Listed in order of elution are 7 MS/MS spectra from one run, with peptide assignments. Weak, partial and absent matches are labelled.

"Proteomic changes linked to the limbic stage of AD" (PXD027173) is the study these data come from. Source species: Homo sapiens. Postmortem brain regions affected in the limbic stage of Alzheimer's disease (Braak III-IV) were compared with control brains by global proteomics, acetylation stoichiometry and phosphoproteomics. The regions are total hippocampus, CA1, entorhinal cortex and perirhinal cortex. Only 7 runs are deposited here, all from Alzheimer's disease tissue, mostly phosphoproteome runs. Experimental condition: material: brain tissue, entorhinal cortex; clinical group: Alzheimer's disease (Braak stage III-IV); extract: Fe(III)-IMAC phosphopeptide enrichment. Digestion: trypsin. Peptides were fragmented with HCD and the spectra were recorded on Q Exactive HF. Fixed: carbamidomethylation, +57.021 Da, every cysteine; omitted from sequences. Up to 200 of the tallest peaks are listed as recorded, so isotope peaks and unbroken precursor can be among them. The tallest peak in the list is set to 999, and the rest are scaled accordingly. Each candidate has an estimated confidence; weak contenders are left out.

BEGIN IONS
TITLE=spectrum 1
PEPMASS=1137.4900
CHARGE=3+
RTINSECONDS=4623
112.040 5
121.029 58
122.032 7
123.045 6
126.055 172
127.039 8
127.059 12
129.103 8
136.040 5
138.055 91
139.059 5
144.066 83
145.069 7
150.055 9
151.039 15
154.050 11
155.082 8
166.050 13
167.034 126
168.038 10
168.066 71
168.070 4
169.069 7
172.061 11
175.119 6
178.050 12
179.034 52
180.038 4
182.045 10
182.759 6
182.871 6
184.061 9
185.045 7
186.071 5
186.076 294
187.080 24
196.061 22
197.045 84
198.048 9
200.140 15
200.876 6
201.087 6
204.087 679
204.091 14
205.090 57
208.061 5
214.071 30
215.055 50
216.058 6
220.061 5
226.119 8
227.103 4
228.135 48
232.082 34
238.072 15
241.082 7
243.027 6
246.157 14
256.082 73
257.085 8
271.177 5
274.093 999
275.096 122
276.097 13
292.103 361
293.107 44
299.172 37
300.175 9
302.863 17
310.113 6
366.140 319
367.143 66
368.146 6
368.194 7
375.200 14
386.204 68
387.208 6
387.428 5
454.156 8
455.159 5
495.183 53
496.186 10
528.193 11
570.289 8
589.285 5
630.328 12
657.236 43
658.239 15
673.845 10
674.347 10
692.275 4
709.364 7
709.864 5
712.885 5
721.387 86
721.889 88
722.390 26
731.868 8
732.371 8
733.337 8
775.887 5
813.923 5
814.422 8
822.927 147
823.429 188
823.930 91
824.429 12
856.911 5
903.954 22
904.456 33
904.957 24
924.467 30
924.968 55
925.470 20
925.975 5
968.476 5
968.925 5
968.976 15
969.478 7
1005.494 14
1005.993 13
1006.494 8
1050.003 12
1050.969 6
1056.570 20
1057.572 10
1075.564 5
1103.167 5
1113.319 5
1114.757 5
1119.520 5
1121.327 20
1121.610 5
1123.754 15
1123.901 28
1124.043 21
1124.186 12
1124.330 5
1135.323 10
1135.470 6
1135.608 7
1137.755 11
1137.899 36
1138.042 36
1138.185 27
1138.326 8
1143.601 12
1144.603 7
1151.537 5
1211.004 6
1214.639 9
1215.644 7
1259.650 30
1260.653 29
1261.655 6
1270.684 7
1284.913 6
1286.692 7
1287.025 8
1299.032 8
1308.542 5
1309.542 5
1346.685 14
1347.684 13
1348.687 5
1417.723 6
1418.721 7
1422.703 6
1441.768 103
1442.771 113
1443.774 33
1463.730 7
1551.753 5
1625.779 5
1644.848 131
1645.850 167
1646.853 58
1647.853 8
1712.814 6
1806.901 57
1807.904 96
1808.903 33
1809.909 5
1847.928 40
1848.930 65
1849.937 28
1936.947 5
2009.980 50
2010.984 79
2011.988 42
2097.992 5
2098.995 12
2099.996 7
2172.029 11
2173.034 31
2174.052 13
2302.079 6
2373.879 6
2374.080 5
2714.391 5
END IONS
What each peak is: -
Suggested sequence: none found

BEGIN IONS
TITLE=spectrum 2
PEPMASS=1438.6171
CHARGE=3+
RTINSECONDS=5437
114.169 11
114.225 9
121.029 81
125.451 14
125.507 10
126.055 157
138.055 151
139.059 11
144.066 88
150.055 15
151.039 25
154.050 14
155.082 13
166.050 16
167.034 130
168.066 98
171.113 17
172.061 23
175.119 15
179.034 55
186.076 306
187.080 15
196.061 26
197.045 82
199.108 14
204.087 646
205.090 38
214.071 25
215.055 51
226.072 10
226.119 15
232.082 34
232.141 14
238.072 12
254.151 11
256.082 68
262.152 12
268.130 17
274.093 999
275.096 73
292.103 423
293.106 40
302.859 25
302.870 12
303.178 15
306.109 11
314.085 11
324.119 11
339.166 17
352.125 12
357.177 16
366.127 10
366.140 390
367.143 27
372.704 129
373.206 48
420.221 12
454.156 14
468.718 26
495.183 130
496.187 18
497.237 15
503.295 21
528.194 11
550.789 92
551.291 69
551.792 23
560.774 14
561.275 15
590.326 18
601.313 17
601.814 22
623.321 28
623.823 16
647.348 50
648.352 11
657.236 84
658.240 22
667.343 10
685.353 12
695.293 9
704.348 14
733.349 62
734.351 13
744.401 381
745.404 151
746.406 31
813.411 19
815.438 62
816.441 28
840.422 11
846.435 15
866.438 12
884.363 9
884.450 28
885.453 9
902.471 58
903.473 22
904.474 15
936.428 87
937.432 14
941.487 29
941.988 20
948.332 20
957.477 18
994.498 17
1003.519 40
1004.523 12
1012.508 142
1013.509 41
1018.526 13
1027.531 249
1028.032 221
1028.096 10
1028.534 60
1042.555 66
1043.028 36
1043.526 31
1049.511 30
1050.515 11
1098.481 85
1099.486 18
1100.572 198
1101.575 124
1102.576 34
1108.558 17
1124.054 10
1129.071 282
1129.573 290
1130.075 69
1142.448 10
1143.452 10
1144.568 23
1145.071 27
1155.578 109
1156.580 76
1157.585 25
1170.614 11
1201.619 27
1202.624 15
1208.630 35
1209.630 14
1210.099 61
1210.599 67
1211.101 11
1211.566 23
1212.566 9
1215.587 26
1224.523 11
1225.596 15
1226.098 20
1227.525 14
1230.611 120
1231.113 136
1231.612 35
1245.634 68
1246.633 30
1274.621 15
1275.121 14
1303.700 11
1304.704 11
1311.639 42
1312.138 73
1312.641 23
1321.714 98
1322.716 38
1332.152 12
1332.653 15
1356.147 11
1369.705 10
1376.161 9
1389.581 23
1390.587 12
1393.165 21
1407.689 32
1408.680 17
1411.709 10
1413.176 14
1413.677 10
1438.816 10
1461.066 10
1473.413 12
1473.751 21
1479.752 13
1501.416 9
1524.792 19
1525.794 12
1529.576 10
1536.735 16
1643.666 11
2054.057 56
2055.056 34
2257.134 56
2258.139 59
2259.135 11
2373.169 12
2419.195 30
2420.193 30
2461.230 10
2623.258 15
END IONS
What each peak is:
175.119  y1 +R
268.130  y5++
733.349  y7 +PT
846.435  y8 +L
1042.555  y10 +PV
941.487  y19++
813.411  b9
884.450  b10 +A
1012.508  b11 +Q
1208.630  b13 +PV
1321.714  b14 +L
155.082  b2-H2O
994.498  b11-H2O
138.055  oxonium HexNAc fragment
144.066  oxonium HexNAc fragment
168.066  oxonium HexNAc-2H2O
186.076  oxonium HexNAc-H2O
204.087  oxonium HexNAc
274.093  oxonium NeuAc-H2O
292.103  oxonium NeuAc
366.140  oxonium HexHexNAc
657.236  oxonium HexHexNAcNeuAc
1027.531  Y0++
1129.071  Y1++
2054.057  Y0
2257.134  Y1
171.113  int(PT-CO)
199.108  int(PT)
226.119  int(QP)
139.059  oxonium HexNAc fragment isotope
187.080  oxonium HexNAc-H2O isotope
205.090  oxonium HexNAc isotope
275.096  oxonium NeuAc-H2O isotope
293.106  oxonium NeuAc isotope
367.143  oxonium HexHexNAc isotope
658.240  oxonium HexHexNAcNeuAc isotope
734.351  y7 isotope
885.453  b10 isotope
941.988  y19++ isotope
1013.509  b11 isotope
1028.032  Y0++ isotope
1028.534  Y0++ 2nd isotope
1129.573  Y1++ isotope
1130.075  Y1++ 2nd isotope
1209.630  b13 isotope
1322.716  b14 isotope
2055.056  Y0 isotope
2258.139  Y1 isotope
2259.135  Y1 2nd isotope
Suggested sequence: TAPAGTSVQAQPVLPTDSASR with O-linked sugar of composition HexNAc3Hex3NeuAc4 (+2259.778 Da) (unlocalised)
ID confidence: fairly high, 90%

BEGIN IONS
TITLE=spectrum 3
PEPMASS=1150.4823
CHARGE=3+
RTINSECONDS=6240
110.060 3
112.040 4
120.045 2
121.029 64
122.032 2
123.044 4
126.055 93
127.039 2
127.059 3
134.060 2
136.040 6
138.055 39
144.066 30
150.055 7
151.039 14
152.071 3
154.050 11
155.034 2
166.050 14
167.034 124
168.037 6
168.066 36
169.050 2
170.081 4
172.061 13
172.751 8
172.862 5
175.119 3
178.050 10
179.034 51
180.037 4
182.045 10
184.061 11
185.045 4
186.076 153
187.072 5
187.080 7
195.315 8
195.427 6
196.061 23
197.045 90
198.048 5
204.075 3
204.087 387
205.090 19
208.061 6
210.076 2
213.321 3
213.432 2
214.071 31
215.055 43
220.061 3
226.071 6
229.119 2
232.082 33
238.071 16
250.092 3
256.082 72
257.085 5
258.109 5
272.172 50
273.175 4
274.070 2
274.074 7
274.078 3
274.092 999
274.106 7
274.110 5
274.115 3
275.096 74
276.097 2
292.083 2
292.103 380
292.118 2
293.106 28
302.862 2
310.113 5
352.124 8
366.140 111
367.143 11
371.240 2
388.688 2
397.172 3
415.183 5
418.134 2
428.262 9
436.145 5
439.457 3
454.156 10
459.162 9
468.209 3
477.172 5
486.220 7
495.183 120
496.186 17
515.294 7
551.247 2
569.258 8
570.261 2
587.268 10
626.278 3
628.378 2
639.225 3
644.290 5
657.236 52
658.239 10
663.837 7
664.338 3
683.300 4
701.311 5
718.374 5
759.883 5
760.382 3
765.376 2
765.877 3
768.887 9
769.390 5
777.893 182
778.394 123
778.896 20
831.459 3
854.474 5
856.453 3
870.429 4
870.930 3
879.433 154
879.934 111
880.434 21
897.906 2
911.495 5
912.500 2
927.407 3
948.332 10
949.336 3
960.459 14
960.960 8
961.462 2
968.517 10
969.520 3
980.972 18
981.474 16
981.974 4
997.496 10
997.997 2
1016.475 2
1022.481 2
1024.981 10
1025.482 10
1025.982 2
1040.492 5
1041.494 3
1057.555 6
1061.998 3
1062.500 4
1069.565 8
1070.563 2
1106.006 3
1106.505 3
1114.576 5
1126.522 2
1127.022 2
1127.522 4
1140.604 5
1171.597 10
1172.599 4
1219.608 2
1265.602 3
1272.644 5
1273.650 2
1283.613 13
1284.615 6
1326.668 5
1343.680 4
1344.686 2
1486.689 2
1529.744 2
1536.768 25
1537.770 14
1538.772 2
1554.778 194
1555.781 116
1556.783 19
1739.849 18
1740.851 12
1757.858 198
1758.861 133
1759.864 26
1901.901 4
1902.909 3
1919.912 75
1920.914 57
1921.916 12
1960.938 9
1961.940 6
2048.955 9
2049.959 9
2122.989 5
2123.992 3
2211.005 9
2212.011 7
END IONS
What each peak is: -
Suggested sequence: no confident match

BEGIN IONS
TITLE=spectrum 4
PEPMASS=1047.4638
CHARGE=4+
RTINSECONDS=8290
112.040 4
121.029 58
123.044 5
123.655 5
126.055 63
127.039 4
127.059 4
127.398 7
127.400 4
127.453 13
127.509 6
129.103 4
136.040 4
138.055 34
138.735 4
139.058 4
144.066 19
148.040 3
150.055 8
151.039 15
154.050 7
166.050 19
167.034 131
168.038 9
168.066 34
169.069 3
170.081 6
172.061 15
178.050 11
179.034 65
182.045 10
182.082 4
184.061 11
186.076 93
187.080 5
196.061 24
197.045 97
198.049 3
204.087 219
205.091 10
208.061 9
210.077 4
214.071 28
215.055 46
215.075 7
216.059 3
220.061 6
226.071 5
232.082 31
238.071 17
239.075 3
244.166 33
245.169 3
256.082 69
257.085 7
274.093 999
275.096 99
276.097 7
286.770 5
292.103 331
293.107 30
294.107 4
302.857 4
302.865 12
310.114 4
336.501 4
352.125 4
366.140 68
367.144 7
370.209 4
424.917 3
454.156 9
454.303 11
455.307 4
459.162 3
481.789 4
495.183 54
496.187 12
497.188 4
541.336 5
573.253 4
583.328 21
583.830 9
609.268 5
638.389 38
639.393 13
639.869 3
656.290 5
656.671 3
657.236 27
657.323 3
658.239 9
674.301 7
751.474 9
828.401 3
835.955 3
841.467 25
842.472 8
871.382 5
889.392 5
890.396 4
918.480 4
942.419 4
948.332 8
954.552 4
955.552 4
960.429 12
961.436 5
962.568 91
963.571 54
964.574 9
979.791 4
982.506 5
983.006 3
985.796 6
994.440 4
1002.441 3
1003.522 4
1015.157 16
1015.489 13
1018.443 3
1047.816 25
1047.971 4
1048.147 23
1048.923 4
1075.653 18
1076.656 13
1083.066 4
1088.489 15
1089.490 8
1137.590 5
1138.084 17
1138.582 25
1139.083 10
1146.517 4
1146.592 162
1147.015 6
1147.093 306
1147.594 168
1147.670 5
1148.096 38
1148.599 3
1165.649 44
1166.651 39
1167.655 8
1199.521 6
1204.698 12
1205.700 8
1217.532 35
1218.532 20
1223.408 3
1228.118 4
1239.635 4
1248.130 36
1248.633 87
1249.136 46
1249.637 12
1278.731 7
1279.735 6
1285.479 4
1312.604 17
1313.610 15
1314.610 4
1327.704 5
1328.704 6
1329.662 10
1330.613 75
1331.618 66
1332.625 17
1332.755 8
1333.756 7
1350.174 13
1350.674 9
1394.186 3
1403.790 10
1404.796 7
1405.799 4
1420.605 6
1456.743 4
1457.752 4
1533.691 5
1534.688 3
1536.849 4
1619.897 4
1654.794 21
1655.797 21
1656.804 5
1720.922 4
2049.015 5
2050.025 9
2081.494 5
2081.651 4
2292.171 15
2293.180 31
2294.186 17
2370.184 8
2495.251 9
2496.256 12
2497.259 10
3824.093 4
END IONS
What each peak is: -
Suggested sequence: none found

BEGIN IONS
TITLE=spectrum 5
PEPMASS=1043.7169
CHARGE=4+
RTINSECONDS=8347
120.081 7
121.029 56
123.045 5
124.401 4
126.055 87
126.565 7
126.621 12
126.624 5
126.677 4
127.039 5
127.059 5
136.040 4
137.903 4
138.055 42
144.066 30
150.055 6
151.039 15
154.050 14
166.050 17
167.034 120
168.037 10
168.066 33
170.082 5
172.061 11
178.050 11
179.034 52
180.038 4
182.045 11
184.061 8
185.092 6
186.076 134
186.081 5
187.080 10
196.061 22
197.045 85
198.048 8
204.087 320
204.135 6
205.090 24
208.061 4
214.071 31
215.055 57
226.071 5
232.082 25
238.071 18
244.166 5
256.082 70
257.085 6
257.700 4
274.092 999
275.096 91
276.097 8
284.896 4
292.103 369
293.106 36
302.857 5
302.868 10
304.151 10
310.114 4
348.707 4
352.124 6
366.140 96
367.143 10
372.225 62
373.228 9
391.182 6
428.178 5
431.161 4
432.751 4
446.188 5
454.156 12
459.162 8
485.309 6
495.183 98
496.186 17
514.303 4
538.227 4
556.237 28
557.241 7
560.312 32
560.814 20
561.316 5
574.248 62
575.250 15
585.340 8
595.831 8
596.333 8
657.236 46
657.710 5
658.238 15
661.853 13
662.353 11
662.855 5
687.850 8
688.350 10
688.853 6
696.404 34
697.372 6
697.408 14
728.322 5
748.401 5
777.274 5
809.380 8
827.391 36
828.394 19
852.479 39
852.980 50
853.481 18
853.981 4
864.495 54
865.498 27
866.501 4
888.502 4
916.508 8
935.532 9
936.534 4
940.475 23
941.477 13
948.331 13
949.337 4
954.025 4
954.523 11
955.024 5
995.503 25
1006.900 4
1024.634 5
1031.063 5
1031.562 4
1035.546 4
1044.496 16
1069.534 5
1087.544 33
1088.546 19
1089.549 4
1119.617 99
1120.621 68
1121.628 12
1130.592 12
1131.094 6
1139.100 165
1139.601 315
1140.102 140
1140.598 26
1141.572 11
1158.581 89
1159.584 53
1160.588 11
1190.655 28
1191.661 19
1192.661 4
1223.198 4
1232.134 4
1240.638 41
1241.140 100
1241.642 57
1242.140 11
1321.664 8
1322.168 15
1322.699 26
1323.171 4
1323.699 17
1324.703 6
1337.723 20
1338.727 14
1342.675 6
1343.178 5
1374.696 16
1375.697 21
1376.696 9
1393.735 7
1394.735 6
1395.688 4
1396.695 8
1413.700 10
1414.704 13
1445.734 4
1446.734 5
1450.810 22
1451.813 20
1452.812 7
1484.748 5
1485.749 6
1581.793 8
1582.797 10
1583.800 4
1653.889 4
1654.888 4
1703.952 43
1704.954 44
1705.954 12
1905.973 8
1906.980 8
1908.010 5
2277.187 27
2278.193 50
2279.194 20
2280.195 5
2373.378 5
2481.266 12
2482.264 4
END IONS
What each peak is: -
Suggested sequence: no peptide assigned

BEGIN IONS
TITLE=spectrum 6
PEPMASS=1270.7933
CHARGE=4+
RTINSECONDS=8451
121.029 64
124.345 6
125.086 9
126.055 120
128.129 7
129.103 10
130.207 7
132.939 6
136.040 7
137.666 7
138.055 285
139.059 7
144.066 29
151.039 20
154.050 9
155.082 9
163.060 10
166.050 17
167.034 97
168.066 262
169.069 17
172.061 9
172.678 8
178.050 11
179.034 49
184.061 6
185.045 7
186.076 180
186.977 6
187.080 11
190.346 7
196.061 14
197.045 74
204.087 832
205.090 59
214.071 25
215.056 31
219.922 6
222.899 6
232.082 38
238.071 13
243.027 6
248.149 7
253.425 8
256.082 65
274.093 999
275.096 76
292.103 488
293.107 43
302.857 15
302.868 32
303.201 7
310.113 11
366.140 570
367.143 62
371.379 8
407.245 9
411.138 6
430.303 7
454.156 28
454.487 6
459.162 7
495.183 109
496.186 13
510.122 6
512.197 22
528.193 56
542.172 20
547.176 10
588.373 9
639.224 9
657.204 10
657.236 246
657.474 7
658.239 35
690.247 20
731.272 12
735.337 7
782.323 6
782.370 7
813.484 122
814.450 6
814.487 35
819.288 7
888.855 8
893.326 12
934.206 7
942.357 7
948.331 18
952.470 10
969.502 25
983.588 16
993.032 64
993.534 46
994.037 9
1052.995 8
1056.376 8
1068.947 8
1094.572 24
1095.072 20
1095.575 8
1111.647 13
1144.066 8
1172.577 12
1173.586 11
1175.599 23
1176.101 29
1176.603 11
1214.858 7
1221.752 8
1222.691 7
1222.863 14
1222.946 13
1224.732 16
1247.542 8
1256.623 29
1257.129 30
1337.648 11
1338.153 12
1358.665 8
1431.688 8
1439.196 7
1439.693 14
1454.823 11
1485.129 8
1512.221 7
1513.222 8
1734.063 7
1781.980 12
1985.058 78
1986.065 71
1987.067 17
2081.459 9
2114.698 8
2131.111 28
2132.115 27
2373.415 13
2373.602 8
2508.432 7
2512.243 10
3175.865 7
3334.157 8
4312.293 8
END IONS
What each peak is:
813.484  y9
983.588  y11 +GI
1111.647  y12 +Q
1224.732  y13 +I
1454.823  y15 +TE
969.502  b9
129.103  y1-H2O
952.470  b9-NH3
138.055  oxonium HexNAc fragment
144.066  oxonium HexNAc fragment
168.066  oxonium HexNAc-2H2O
186.076  oxonium HexNAc-H2O
204.087  oxonium HexNAc
274.093  oxonium NeuAc-H2O
292.103  oxonium NeuAc
366.140  oxonium HexHexNAc
512.197  oxonium HexHexNAcFuc
528.193  oxonium Hex2HexNAc
657.236  oxonium HexHexNAcNeuAc
993.032  Y1++
1094.572  Y2++
1175.599  Y3++
1256.623  Y4++
1337.648  Y5++
1781.980  Y0
1985.058  Y1
2131.111  Y1+Fuc
2512.243  Y4
155.082  int(PG)
139.059  oxonium HexNAc fragment isotope
169.069  oxonium HexNAc-2H2O isotope
187.080  oxonium HexNAc-H2O isotope
205.090  oxonium HexNAc isotope
275.096  oxonium NeuAc-H2O isotope
293.107  oxonium NeuAc isotope
367.143  oxonium HexHexNAc isotope
658.239  oxonium HexHexNAcNeuAc isotope
814.487  y9 isotope
993.534  Y1++ isotope
994.037  Y1++ 2nd isotope
1095.072  Y2++ isotope
1095.575  Y2++ 2nd isotope
1176.101  Y3++ isotope
1176.603  Y3++ 2nd isotope
1257.129  Y4++ isotope
1338.153  Y5++ isotope
1986.065  Y1 isotope
1987.067  Y1 2nd isotope
2132.115  Y1+Fuc isotope
Suggested sequence: NN[Glycan:HexNAc5Hex6Fuc1NeuAc4]VTEIQGIPGAASGLIK
ID confidence: fairly high, 90%
Chemical formula: C203H335N31O117
Precursor mass error: +4.4 ppm
Intensity explained: 78%
Backbone bonds with an ion: 5 of 17
Order not shown by the fragments: N1-V3, T4-E5, G8-I9, P10-K18

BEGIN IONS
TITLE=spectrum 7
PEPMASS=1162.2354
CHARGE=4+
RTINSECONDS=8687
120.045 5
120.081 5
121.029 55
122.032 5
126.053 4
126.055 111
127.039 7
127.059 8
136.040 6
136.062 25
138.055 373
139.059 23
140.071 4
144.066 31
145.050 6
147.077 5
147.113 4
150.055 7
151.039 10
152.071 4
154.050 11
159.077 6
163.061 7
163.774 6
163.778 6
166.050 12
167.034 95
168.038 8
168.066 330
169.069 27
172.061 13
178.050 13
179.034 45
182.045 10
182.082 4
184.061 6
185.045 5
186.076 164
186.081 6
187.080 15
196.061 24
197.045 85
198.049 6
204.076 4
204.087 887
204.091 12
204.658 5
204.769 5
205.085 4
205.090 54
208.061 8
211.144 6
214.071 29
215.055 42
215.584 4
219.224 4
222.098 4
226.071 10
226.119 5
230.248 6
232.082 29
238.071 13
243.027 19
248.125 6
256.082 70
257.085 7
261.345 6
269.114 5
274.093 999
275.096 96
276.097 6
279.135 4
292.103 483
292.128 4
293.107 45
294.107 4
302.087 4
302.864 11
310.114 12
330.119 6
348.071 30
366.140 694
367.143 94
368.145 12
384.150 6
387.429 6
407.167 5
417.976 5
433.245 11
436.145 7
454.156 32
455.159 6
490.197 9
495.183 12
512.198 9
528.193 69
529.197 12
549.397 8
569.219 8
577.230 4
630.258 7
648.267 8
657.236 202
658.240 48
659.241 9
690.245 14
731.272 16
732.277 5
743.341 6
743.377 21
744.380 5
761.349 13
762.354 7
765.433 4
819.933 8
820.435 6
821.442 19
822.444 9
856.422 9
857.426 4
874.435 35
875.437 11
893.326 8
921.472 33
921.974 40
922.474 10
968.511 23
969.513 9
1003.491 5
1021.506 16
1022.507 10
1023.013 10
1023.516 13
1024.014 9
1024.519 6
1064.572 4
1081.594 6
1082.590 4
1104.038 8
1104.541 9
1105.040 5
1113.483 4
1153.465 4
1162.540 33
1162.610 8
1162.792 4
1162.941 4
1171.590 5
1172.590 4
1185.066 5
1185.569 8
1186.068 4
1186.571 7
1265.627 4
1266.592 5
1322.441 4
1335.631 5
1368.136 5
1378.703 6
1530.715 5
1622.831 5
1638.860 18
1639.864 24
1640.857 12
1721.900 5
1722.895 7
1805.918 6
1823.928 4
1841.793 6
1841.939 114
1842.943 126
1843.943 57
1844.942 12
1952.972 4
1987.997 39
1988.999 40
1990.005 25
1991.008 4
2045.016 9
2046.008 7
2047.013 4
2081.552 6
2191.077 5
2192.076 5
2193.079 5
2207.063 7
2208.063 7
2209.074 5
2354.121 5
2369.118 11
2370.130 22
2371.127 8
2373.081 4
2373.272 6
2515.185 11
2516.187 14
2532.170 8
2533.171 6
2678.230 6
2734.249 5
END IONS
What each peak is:
761.349  b7
874.435  b8 +I
1021.506  b9 +F
138.055  oxonium HexNAc fragment
144.066  oxonium HexNAc fragment
168.066  oxonium HexNAc-2H2O
186.076  oxonium HexNAc-H2O
204.087  oxonium HexNAc
274.093  oxonium NeuAc-H2O
292.103  oxonium NeuAc
366.140  oxonium HexHexNAc
528.193  oxonium Hex2HexNAc
657.236  oxonium HexHexNAcNeuAc
921.472  Y1++
1638.860  Y0
1841.939  Y1
1987.997  Y1+Fuc
2369.118  Y4
159.077  int(SA)
139.059  oxonium HexNAc fragment isotope
169.069  oxonium HexNAc-2H2O isotope
187.080  oxonium HexNAc-H2O isotope
275.096  oxonium NeuAc-H2O isotope
276.097  oxonium NeuAc-H2O 2nd isotope
293.107  oxonium NeuAc isotope
294.107  oxonium NeuAc 2nd isotope
367.143  oxonium HexHexNAc isotope
368.145  oxonium HexHexNAc 2nd isotope
529.197  oxonium Hex2HexNAc isotope
658.240  oxonium HexHexNAcNeuAc isotope
659.241  oxonium HexHexNAcNeuAc 2nd isotope
762.354  b7 isotope
875.437  b8 isotope
921.974  Y1++ isotope
922.474  Y1++ 2nd isotope
1022.507  b9 isotope
1023.516  b9 2nd isotope
1024.519  b9 3rd isotope
1639.864  Y0 isotope
1640.857  Y0 2nd isotope
1842.943  Y1 isotope
1843.943  Y1 2nd isotope
1844.942  Y1 3rd isotope
1988.999  Y1+Fuc isotope
1990.005  Y1+Fuc 2nd isotope
1991.008  Y1+Fuc 3rd isotope
2370.130  Y4 isotope
2371.127  Y4 2nd isotope
Suggested sequence: MTQESALIFPFLN[Glycan:HexNAc5Hex6Fuc1NeuAc3]K
ID confidence: fairly high, 90%
Chemical formula: C191H305N25O104S
Precursor mass error: +1.2 ppm
Intensity explained: 76%
Backbone bonds with an ion: 3 of 13
Order not shown by the fragments: M1-L7, P10-K14